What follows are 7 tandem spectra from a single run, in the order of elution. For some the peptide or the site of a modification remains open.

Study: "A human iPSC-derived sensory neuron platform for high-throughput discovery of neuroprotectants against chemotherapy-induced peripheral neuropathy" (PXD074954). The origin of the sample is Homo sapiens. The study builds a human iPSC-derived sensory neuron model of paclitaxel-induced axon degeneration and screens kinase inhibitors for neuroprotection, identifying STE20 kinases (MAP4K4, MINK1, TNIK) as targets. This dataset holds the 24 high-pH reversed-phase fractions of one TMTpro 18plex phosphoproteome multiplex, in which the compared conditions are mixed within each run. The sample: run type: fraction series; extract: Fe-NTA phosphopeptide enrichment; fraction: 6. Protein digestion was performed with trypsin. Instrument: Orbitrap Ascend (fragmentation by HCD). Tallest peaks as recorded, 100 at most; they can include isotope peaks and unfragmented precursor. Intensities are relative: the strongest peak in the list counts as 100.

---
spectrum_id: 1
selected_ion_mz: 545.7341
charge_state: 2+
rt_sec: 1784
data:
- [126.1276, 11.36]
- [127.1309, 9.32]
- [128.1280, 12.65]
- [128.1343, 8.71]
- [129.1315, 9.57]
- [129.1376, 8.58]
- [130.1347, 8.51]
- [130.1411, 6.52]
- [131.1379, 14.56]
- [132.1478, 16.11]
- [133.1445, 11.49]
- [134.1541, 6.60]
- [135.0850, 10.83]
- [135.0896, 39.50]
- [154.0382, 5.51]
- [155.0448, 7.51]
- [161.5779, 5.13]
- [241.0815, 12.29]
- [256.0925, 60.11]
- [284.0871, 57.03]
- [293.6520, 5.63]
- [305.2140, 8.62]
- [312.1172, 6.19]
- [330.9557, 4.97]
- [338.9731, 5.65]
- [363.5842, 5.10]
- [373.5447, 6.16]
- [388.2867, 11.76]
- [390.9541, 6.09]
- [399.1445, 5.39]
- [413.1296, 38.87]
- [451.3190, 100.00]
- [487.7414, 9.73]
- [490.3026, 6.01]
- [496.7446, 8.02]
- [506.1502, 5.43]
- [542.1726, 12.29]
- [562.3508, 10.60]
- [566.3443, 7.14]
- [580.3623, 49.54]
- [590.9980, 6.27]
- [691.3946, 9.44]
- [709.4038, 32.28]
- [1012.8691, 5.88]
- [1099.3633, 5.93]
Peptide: unidentified

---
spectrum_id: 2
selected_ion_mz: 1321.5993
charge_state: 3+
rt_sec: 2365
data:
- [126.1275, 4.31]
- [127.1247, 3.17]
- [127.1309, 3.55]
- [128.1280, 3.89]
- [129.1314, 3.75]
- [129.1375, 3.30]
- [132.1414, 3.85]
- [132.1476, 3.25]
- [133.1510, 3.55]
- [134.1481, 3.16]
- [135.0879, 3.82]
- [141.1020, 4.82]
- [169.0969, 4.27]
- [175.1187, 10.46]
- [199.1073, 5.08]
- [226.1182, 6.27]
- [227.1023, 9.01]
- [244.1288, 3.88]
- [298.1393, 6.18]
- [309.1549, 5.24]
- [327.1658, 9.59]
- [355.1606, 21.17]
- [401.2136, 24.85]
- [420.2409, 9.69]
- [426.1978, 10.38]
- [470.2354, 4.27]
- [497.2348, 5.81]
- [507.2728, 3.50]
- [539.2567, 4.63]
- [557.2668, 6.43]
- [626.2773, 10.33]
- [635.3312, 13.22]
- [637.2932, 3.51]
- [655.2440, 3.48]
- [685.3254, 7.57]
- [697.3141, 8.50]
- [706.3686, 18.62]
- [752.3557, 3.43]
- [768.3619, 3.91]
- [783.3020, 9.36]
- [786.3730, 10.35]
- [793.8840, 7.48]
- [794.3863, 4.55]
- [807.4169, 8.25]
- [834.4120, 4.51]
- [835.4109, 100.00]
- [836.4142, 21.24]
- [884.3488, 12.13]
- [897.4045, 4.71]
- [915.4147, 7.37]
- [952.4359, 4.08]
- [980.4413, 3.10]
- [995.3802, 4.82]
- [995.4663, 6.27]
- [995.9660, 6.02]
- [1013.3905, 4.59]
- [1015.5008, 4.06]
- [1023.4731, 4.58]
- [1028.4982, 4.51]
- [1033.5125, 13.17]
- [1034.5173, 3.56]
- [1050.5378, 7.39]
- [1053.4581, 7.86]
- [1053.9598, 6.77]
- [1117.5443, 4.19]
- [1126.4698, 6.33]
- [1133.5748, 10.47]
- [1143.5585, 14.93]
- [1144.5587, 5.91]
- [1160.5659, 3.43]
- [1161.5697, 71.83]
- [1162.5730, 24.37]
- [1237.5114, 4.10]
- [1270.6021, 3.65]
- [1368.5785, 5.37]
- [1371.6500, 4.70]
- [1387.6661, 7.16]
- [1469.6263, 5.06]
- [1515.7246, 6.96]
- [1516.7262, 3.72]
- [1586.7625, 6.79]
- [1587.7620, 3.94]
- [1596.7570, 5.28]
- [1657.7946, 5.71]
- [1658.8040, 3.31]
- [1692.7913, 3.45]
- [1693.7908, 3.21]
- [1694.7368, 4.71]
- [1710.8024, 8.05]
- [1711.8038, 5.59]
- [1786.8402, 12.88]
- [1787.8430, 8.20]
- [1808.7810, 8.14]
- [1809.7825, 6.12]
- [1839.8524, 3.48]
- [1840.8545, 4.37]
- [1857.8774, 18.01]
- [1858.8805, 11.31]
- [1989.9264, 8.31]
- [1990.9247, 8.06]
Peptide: [TMTpro]-DSQAEPTQPEQAAEAPAEGGPQTNQLETGASS[Phospho]PER (99%)
Fragment annotation:
ion	m/z
b5	835.4109
b8	1161.5697
y3	401.2136
b8 M+1	1162.5730
b5 M+1	836.4142
internal-QPE	355.1606
b4	706.3686
b15	1857.8774
b8-H2O	1143.5585
b3	635.3312
b7	1033.5125
b14	1786.8402
y8	884.3488
b15 M+1	1858.8805
a8	1133.5748
y1	175.1187
internal-QAEP	426.1978
y8-H3PO4	786.3730
internal-PEQAAE	626.2773
b1	420.2409
internal-PTQ	327.1658
y7	783.3020
internal-EP	227.1023
a5	807.4169
b14 M+1	1787.8430
y17	1808.7810
y17-H3PO4	1710.8024
y20++	1053.4581
y7-H3PO4	685.3254
y9-H3PO4	915.4147
b10	1387.6661
b11	1515.7246
b12	1586.7625
y20++ M+1	1053.9598
y5-H3PO4	557.2668
y10	1126.4698
internal-QP	226.1182
internal-AEP	298.1393
y17 M+1	1809.7825
b8-H2O M+1	1144.5587
internal-PEQAA	497.2348
b13	1657.7946
y17-H3PO4 M+1	1711.8038
y12	1368.5785
y15-H3PO4	1596.7570
internal-PTQ-H2O	309.1549
internal-PT	199.1073
y13	1469.6263
internal-AP-CO	141.1020
y9-H2O	995.3802
y15	1694.7368
y13-H3PO4	1371.6500
y9	1013.3905
y10-H3PO4	1028.4982
b15-NH3	1840.8545
tag reporter	126.1275
internal-AP	169.0969
y4-H3PO4	470.2354
y11-NH3	1237.5114
b7-H2O	1015.5008
b12 M+1	1587.7620
tag reporter	128.1280
tag reporter	132.1414
tag reporter	129.1314
b11 M+1	1516.7262
y12-H3PO4	1270.6021
b7 M+1	1034.5173
tag reporter	133.1510
tag reporter	127.1309
b2	507.2728
b15-H2O	1839.8524
y5	655.2440
b13 M+1	1658.8040
tag reporter	129.1375
tag reporter	132.1476
tag reporter	127.1247
tag reporter	134.1481

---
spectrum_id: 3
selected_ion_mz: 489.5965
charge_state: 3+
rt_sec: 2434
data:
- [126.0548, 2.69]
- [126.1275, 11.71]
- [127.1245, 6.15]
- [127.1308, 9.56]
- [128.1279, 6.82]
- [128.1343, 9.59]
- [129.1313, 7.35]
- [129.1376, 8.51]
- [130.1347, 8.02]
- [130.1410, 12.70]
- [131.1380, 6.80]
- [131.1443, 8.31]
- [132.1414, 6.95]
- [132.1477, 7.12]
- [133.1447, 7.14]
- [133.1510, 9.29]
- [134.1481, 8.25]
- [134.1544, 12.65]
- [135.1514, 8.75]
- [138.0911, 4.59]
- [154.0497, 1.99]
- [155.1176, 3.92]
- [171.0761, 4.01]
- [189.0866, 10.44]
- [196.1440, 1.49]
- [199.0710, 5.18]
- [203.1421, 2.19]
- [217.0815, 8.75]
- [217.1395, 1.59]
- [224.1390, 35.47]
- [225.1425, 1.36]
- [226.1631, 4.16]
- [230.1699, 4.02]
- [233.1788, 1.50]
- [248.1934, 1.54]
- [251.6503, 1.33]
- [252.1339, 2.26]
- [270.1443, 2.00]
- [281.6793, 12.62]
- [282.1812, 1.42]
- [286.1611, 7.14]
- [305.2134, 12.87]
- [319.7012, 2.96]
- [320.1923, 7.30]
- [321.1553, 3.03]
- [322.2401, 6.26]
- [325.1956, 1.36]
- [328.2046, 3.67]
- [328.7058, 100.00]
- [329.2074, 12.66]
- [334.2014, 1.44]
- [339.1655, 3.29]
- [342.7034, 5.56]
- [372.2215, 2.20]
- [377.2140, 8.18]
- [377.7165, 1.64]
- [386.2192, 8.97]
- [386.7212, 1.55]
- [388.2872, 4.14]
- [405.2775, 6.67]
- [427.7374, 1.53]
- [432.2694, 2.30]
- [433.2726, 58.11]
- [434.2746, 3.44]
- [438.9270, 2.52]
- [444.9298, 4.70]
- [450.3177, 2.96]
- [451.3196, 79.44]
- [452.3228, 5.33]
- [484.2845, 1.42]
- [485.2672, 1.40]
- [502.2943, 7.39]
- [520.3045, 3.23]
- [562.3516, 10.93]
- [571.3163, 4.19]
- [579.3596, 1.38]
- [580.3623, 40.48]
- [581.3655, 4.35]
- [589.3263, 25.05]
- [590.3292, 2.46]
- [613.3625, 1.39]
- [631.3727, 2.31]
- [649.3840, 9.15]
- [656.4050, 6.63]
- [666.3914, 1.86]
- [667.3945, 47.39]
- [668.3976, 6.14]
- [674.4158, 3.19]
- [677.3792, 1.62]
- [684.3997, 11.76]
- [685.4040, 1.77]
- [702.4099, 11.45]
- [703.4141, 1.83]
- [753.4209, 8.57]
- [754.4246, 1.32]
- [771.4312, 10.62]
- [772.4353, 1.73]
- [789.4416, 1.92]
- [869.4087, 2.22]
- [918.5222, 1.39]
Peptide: [TMTpro]-QSS[Phospho]LSEK[TMTpro] (80%); or [TMTpro]-QS[Phospho]SLSEK[TMTpro] (20%)
Localization is not certain.
Fragment annotation under the best match:
ion	m/z
y1	451.3196
b1	433.2726
y3	667.3945
y2	580.3623
b3-H3PO4	589.3263
intact tag	305.2134
tag reporter	130.1410
tag reporter	134.1544
y2-H2O++	281.6793
tag reporter	126.1275
b4-H3PO4	702.4099
y2-H2O	562.3516
internal-SE-CO	189.0866
tag reporter	128.1343
tag reporter	127.1308
tag reporter	133.1510
y3-H2O	649.3840
internal-SE	217.0815
tag reporter	135.1514
tag reporter	129.1376
tag reporter	131.1443
tag reporter	134.1481
tag reporter	130.1347
b2-H2O	502.2943
tag reporter	129.1313
tag reporter	133.1447
tag reporter	132.1477
tag reporter	132.1414
tag reporter	128.1279
tag reporter	131.1380
a1	405.2775
tag reporter	127.1245
y3 M+1	668.3976
y1 M+1	452.3228
internal-SE-H2O	199.0710
y2 M+1	581.3655
y1++	226.1631
b1 M+1	434.2746
b2	520.3045
b3-H3PO4 M+1	590.3292
b5-H2O	869.4087
b5-H3PO4	789.4416
b4-H3PO4 M+1	703.4141
y3++	334.2014
y2-H2O++ M+1	282.1812
y3-H2O++	325.1956

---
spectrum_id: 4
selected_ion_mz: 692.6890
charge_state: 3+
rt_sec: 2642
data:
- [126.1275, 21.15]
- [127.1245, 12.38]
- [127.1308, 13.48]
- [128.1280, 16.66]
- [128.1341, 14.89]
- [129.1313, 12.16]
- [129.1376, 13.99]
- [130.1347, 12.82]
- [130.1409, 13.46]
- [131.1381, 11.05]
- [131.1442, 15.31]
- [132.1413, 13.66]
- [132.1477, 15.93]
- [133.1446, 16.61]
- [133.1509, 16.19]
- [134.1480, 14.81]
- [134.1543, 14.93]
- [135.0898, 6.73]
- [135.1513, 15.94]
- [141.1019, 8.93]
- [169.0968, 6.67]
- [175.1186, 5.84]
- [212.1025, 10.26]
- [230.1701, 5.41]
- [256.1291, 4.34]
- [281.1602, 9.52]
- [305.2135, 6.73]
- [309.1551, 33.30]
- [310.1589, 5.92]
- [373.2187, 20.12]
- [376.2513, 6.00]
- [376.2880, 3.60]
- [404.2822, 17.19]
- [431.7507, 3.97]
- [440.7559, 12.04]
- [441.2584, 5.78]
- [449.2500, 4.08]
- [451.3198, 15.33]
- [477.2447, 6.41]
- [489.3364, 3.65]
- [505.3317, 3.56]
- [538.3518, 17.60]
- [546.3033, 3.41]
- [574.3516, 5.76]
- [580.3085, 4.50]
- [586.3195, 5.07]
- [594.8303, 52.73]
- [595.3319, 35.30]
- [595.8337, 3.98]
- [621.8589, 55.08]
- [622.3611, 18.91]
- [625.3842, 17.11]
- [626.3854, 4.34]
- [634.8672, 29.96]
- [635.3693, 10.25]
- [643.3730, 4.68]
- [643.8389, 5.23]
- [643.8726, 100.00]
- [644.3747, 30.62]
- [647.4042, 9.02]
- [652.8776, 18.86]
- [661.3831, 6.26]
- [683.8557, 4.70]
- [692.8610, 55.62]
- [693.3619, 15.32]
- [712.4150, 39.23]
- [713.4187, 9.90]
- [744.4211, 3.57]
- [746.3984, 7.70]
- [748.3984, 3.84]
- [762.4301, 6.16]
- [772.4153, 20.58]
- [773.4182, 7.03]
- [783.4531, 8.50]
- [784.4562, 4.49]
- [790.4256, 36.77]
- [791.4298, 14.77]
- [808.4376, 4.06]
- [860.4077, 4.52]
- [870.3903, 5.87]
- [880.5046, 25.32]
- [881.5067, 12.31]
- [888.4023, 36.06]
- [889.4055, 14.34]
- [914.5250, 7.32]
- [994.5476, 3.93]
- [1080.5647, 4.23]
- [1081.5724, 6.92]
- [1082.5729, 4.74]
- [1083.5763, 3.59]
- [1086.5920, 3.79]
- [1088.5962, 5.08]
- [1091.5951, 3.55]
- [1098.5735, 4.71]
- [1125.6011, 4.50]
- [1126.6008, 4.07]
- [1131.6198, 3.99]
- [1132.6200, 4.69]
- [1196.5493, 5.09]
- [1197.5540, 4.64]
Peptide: [TMTpro]-VTS[Phospho]SEPPNPASSSK[TMTpro] (85%); or [TMTpro]-VTSS[Phospho]EPPNPASSSK[TMTpro] (10%)
Localization is not certain.
Fragment annotation under the best match:
ion	m/z
y9++	594.8303
y4	712.4150
b5-H3PO4	790.4256
b5	888.4023
y9++ M+1	595.3319
internal-PPN	309.1551
y6	880.5046
tag reporter	126.1275
y2	538.3518
b1	404.2822
y3	625.3842
tag reporter	128.1280
tag reporter	133.1446
tag reporter	133.1509
tag reporter	135.1513
tag reporter	132.1477
y1	451.3198
tag reporter	131.1442
tag reporter	134.1543
tag reporter	128.1341
tag reporter	134.1480
b5-H3PO4 M+1	791.4298
b5 M+1	889.4055
tag reporter	129.1376
tag reporter	132.1413
tag reporter	127.1308
tag reporter	130.1409
tag reporter	130.1347
tag reporter	127.1245
y6 M+1	881.5067
tag reporter	129.1313
y6++	440.7559
tag reporter	131.1381
y4 M+1	713.4187
y5	783.4531
intact tag	305.2135
internal-PPNPA	477.2447
b4-H3PO4	661.3831
internal-PPN M+1	310.1589
b5-H2O	870.3903
y6++ M+1	441.2584
b3-H3PO4	574.3516
b8	1196.5493
y9-NH3++	586.3195
b8-H3PO4	1098.5735
b8 M+1	1197.5540
a5	860.4077
y5 M+1	784.4562
internal-PAS	256.1291
y3 M+1	626.3854
y9++ M+2	595.8337
y6-H2O++	431.7507
y7	994.5476
a1	376.2880
b2	505.3317
y8	1091.5951
y8++	546.3033

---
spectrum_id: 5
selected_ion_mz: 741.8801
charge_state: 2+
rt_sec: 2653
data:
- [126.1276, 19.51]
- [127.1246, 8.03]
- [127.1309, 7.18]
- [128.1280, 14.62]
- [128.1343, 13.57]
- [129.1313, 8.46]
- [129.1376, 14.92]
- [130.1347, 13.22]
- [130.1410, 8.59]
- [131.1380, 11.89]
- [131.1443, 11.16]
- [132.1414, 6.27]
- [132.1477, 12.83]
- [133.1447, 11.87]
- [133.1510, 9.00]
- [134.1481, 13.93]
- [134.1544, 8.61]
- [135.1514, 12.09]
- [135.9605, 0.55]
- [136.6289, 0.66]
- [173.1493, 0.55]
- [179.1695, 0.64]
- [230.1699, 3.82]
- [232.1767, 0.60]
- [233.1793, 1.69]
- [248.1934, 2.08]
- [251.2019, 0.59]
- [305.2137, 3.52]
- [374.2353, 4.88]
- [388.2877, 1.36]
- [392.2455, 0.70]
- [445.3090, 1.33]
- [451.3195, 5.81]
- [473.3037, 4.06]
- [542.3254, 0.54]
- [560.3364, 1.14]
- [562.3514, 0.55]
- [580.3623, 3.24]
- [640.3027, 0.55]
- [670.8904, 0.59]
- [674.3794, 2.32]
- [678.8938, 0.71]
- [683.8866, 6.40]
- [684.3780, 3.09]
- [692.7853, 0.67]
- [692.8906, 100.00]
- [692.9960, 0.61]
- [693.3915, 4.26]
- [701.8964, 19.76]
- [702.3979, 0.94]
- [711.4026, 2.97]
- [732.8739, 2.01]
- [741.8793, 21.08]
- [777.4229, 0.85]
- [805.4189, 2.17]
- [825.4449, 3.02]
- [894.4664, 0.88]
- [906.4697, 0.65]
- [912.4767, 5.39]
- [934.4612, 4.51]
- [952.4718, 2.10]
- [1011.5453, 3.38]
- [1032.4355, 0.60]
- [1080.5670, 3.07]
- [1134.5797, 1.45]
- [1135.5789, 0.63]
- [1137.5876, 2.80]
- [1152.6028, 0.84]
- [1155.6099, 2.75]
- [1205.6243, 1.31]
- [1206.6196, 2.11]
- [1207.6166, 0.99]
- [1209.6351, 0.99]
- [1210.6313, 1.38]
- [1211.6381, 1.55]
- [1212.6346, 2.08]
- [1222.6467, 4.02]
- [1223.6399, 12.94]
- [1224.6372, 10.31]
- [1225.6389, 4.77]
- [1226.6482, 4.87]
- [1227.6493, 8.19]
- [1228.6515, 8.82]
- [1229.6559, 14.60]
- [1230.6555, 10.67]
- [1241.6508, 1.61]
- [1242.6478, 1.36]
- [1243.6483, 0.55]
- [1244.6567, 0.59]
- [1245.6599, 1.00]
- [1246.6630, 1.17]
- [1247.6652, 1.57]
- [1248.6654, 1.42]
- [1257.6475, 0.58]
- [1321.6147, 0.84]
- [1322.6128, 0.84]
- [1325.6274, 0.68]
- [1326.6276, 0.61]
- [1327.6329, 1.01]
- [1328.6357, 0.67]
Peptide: [TMTpro]-S[Phospho]VSNMEK[TMTpro] (99%)
Fragment annotation:
ion	m/z
p-H3PO4++	692.8906
p++	741.8793
tag reporter	126.1276
tag reporter	129.1376
tag reporter	128.1280
tag reporter	134.1481
tag reporter	128.1343
tag reporter	130.1347
tag reporter	132.1477
tag reporter	135.1514
tag reporter	131.1380
tag reporter	133.1447
tag reporter	131.1443
tag reporter	133.1510
tag reporter	134.1544
tag reporter	130.1410
tag reporter	129.1313
tag reporter	127.1246
tag reporter	127.1309
tag reporter	132.1414
y1	451.3195
y5	912.4767
b6-H3PO4	934.4612
y3-H2O	693.3915
b2-H3PO4	473.3037
intact tag	305.2137
y6	1011.5453
y2	580.3623
y4	825.4449
y3	711.4026
b4-H3PO4	674.3794
b5-H3PO4	805.4189
p-H2O++	732.8739
b3-H3PO4	560.3364
y5-H2O	894.4664
b6	1032.4355
y2-H2O	562.3514
b3-H2O	640.3027

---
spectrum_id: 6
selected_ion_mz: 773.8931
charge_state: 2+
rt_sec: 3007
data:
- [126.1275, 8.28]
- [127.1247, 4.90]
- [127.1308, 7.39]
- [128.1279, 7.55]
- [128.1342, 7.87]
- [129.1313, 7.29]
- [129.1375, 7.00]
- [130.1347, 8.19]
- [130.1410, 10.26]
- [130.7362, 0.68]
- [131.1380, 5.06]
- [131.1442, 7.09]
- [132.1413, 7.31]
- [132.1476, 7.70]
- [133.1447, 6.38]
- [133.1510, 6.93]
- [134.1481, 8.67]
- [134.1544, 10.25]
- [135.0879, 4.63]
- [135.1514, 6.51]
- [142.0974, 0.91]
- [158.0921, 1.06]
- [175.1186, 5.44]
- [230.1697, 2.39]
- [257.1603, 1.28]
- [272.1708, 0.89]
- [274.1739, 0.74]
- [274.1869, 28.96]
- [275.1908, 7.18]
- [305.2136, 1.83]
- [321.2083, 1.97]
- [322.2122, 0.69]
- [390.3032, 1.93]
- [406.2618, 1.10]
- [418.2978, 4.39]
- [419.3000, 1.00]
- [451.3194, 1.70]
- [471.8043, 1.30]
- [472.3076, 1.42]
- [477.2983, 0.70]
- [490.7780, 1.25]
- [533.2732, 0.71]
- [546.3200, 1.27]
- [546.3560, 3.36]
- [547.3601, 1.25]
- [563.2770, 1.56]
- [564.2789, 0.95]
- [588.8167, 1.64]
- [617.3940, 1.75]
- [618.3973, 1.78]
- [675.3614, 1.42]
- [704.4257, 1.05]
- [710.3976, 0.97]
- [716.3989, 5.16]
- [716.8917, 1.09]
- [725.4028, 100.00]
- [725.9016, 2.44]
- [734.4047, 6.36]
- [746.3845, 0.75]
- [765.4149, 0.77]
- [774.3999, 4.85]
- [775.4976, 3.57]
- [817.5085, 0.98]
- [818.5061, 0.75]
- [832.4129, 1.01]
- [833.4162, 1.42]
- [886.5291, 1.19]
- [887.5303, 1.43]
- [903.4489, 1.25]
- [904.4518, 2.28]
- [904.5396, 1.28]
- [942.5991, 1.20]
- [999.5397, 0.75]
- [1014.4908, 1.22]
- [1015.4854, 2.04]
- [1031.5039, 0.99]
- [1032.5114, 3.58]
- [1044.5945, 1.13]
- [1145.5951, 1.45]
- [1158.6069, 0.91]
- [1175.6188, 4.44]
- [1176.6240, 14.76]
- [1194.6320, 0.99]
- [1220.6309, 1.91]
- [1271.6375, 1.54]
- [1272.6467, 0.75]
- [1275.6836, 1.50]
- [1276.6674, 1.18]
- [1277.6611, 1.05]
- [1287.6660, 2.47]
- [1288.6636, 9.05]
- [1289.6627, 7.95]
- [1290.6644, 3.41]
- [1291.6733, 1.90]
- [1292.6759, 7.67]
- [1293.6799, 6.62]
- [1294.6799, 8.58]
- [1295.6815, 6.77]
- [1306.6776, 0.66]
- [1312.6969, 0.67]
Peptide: [TMTpro]-LQASLS[Phospho]SSDVR (60%); or [TMTpro]-LQASLSSS[Phospho]DVR (20%); or [TMTpro]-LQASLSS[Phospho]SDVR (15%)
Localization is not certain.
Fragment annotation under the best match:
ion	m/z
y2	274.1869
tag reporter	130.1410
tag reporter	134.1544
tag reporter	134.1481
tag reporter	126.1275
tag reporter	130.1347
tag reporter	128.1342
tag reporter	132.1476
tag reporter	128.1279
tag reporter	127.1308
tag reporter	132.1413
tag reporter	129.1313
y2 M+1	275.1908
tag reporter	131.1442
tag reporter	129.1375
tag reporter	133.1510
tag reporter	135.1514
tag reporter	133.1447
y1	175.1186
tag reporter	131.1380
tag reporter	127.1247
b9-H3PO4	1175.6188
b1	418.2978
b2	546.3560
a1	390.3032
intact tag	305.2136
b3	617.3940
y5	563.2770
y2-NH3	257.1603
b2 M+1	547.3601
y9-H3PO4	903.4489
b6-H3PO4	886.5291
y1-NH3	158.0921
b4	704.4257
y8-H3PO4	832.4129
b1 M+1	419.3000
y10-H3PO4	1031.5039
b5	817.5085
y5 M+1	564.2789
b5 M+1	818.5061

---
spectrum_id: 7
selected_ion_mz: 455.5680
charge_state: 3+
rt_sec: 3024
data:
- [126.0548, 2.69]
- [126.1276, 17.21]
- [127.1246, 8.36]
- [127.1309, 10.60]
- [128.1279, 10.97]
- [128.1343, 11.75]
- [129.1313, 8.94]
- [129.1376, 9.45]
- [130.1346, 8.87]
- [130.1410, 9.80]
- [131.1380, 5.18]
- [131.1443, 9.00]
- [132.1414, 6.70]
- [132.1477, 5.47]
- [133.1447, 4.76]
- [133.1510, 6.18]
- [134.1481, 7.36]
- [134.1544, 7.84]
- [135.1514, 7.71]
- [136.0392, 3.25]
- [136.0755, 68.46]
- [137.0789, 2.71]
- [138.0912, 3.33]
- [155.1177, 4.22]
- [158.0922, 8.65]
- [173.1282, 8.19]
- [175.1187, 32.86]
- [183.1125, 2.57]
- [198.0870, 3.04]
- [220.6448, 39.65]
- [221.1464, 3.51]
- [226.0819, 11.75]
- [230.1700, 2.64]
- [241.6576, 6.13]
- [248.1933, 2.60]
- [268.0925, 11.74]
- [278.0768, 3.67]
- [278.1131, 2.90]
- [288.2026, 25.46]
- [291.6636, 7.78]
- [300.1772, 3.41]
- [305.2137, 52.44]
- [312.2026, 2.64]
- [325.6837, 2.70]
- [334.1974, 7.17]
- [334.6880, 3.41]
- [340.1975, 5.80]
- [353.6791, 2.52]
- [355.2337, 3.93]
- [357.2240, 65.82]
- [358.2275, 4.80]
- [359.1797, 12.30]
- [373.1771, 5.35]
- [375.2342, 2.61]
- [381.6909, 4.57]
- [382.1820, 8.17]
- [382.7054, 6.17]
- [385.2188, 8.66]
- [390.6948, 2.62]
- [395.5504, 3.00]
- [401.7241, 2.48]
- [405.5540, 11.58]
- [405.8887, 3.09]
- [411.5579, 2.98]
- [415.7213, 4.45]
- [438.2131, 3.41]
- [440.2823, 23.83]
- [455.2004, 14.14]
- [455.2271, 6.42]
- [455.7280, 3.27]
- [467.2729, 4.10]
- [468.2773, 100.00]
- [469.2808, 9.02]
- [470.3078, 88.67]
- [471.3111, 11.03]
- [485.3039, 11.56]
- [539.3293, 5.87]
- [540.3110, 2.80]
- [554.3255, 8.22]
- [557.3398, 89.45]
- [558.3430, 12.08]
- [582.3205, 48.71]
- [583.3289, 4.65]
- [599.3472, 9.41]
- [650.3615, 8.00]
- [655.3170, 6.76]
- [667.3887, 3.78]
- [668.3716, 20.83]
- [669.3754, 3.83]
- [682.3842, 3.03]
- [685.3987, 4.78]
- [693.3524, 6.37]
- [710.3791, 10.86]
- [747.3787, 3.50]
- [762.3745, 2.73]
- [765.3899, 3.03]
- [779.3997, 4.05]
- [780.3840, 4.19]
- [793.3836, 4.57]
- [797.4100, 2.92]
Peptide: [TMTpro]-YNQSIS[Phospho]LR (99%)
Fragment annotation:
ion	m/z
b1	468.2773
y5-H3PO4	557.3398
y4-H3PO4	470.3078
imm Y	136.0755
y3-H3PO4	357.2240
intact tag	305.2137
b2	582.3205
y1	175.1187
y2	288.2026
a1	440.2823
tag reporter	126.1276
y5-H3PO4 M+1	558.3430
tag reporter	128.1343
y4-H3PO4 M+1	471.3111
tag reporter	128.1279
b3	710.3791
tag reporter	127.1309
tag reporter	130.1410
tag reporter	129.1376
b1 M+1	469.2808
tag reporter	131.1443
tag reporter	129.1313
tag reporter	130.1346
y1-NH3	158.0922
tag reporter	127.1246
a2	554.3255
tag reporter	134.1544
tag reporter	135.1514
tag reporter	134.1481
y5	655.3170
tag reporter	132.1414
b3-NH3	693.3524
tag reporter	133.1510
tag reporter	132.1477
tag reporter	131.1380
y3-H3PO4 M+1	358.2275
y6-H3PO4	685.3987
tag reporter	133.1447
b2 M+1	583.3289
b4-NH3	780.3840
b4-H2O	779.3997
a3	682.3842
b4	797.4100
imm Y M+1	137.0789